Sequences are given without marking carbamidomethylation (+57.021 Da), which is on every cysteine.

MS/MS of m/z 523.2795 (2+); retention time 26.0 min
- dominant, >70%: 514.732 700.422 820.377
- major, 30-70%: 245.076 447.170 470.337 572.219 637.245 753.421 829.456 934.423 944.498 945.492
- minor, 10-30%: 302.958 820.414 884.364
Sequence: TDETEPIIK
P(correct): 90%
Other candidates: none close
Calculated mass: 1044.5339 Da; Explained intensity: 34%; Bonds covered: 5 of 8; Protein: DUF4375 domain-containing protein (SAMN05444388_11832, A0A1M5VKM5); Measured neutral mass: 1044.544 Da; Order not fixed by the main ion series: P6-K9
Explained peaks: 470.34 y4, 700.42 y6, 829.46 y7, 944.50 y8, 447.17 b4

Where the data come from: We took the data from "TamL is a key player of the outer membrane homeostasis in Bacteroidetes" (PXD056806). The sample was taken from Flavobacterium johnsoniae. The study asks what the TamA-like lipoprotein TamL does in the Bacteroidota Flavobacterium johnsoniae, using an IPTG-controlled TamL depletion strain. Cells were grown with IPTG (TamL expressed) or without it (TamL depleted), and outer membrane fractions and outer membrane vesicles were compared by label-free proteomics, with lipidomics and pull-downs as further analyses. Digestion of the proteins employed trypsin. Analysis was carried out on timsTOF Pro.